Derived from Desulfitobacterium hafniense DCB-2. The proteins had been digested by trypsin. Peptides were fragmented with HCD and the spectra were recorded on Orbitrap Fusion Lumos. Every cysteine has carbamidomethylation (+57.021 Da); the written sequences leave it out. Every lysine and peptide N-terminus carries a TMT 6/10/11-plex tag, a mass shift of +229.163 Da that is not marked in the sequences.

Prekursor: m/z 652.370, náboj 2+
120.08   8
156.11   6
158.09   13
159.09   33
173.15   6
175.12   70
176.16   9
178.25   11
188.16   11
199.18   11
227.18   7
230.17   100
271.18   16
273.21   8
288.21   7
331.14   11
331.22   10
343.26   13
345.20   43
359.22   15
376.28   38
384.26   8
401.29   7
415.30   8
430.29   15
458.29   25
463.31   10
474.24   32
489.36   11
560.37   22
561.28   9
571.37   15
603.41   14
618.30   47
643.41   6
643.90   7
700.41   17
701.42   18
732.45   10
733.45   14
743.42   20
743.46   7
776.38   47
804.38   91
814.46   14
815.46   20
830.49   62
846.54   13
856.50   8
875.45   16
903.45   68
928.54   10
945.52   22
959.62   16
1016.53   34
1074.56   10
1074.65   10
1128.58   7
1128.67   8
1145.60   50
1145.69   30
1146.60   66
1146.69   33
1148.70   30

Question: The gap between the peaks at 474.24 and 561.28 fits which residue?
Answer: Observed difference: 87.04. Matching residue: serine (S). Residue mass: 87.03.

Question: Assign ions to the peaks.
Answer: 175.12 = y1, 288.21 = y2, 401.29 = y3, 743.46 = y6, 830.49 = y7, 945.52 = y8, 359.22 = b1, 474.24 = b2, 561.28 = b3, 618.30 = b4, 804.38 = b5, 903.45 = b6, 1016.53 = b7, 158.09 = y1-NH3, 271.18 = y2-NH3, 384.26 = y3-NH3, 331.22 = a1, 776.38 = a5, 875.45 = a6, 331.14 = int SGW, 159.09 = imm W, 230.17 = tag ion

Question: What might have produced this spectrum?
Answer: EDSGWVLLR (confidence 0.99)

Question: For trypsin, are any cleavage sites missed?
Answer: No missed sites.